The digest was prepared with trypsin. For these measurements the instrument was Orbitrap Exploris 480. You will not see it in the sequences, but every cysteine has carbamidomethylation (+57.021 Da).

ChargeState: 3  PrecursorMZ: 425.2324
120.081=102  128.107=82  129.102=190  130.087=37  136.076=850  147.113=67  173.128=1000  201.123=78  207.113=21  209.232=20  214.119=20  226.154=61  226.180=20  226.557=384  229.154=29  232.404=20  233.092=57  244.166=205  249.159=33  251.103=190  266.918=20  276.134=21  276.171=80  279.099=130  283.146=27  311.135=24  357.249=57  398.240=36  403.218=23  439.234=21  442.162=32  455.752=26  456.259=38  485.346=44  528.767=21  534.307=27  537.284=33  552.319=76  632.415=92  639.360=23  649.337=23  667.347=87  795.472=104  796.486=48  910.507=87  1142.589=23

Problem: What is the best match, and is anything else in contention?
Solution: {"SIYDYFKLPK": "99%"}

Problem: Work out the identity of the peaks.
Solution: 120.081: imm(F); 129.102: y1-H2O; 130.087: y1-NH3; 136.076: imm(Y); 147.113: y1; 173.128: a2; 201.123: b2; 226.154: y2-H2O; 244.166: y2; 251.103: YD-CO internal; 276.171: FK internal; 279.099: YD internal; 357.249: y3; 398.240: y6^2; 439.234: YFK internal; 442.162: YDY internal; 455.752: y7^2; 485.346: y4; 528.767: y8-NH3^2; 537.284: y8^2; 552.319: YFKL internal; 632.415: y5; 795.472: y6; 910.507: y7

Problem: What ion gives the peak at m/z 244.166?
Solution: That peak, m/z 244.166, is y2: the last 2 residues (PK), charge 1+.

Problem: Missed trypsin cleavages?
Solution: Yes; the enzyme missed 1, after K7.